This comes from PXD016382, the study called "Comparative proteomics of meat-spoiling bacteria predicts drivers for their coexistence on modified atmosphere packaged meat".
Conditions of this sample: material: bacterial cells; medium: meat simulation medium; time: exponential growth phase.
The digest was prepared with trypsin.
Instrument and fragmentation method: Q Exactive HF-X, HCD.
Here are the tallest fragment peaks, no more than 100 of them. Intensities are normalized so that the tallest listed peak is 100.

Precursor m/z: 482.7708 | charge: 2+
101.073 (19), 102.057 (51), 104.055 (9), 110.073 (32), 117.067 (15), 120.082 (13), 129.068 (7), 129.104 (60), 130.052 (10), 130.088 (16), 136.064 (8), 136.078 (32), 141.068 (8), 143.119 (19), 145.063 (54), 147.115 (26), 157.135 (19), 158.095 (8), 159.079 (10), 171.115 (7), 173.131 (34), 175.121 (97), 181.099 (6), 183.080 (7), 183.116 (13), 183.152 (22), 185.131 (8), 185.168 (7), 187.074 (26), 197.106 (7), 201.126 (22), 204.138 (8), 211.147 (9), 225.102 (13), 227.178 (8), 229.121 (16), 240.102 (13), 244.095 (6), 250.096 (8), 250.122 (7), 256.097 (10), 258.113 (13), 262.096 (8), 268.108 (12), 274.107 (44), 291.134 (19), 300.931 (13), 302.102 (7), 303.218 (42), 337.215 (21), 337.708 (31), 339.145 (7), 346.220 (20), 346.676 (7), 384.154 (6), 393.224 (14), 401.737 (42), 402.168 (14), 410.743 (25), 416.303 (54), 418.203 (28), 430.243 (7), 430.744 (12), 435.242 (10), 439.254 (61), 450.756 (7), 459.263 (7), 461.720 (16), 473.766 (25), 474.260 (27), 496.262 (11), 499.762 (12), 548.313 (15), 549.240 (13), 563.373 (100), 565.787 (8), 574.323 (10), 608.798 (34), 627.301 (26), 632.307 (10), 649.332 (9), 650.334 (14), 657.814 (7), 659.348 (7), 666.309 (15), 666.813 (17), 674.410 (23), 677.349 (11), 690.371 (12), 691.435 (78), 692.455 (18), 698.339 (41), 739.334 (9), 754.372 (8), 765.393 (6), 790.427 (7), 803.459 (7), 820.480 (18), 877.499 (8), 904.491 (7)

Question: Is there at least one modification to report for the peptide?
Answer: No modification to report.

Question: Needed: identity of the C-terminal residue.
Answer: Arginine (R)

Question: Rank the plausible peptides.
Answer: SGEQFIKR
Conf.: 99%

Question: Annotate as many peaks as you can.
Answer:
- imm. Q, 101.073
- imm. E, 102.057
- a2, 117.067
- imm. F, 120.082
- b2, 145.063
- y1-NH3, 158.095
- int GE-CO, 159.079
- y1, 175.121
- int GE, 187.074
- int EQ-H2O, 240.102
- b3-H2O, 256.097
- int EQ, 258.113
- b3, 274.107
- y2, 303.218
- y5-NH3++, 337.708
- y5++, 346.220
- b4-H2O, 384.154
- y6-H2O++, 401.737
- b4, 402.168
- y6++, 410.743
- y3, 416.303
- y7-NH3++, 430.744
- y7++, 439.254
- prec-H2O++, 473.766
- prec-NH3++, 474.260
- b5, 549.240
- y4, 563.373
- y5-NH3, 674.410
- y5, 691.435
- b7, 790.427
- y6-NH3, 803.459
- y6, 820.480
- y7, 877.499

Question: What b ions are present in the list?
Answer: b2, b3, b4, b5 and b7.

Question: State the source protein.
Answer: CRISPR-associated endonuclease Cas9 (cas9, A0ABS7V639, Leuconostoc gelidum), residues 509 to 516 (shared; other genes: 1).

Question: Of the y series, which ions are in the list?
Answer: y1, y2, y3, y4, y5, y6 and y7.